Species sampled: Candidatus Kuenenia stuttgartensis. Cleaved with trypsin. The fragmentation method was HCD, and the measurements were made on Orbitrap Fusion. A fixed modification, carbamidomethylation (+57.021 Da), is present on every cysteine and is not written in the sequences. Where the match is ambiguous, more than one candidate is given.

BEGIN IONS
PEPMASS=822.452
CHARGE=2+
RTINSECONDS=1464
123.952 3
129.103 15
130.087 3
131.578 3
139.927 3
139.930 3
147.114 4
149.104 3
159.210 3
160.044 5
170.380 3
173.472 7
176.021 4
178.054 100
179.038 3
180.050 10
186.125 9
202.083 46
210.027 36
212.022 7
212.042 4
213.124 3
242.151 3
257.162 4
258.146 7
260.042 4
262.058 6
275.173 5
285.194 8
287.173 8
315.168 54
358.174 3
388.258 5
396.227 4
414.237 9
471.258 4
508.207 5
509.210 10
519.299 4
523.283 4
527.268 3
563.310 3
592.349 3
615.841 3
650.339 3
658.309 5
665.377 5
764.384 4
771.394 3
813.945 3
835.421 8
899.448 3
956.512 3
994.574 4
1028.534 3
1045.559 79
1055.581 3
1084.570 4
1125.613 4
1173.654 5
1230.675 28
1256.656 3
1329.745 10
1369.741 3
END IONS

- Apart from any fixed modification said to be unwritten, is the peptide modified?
  Negative.

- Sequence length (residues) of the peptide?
  Length: 15 residues.

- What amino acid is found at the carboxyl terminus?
  K (lysine).

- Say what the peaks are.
  1045.559 y_9, 315.168 b_3, 202.083 b_2, 1230.675 y_11, 129.103 y_1-H2O, 1329.745 y_12, 414.237 b_4, 186.125 int GK, 835.421 y_7, 287.173 a_3, 285.194 int VGK, 258.146 y_2-NH3, 388.258 y_3, 1173.654 y_10, 665.377 y_12(2+), 275.173 y_2, 658.309 int PIANMM, 764.384 y_6, 519.299 y_4, 257.162 y_2-H2O, 147.114 y_1, 396.227 b_4-H2O, 471.258 b_5, 1125.613 b_11, 523.283 y_9(2+), 994.574 b_10, 527.268 int PIANM, 813.945 precursor-NH3(2+), 1028.534 y_9-NH3, 1256.656 b_12, 563.310 b_11(2+), 1369.741 b_13, 650.339 y_5, 242.151 int LQ, 130.087 y_1-NH3, 615.841 y_11(2+)

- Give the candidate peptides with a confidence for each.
  1. SNIVGKPIANMMLQK 0.99

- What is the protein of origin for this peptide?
  Bifunctional protein FolD (folD, Q1Q648, Kuenenia stuttgartiensis), residues 170 to 184.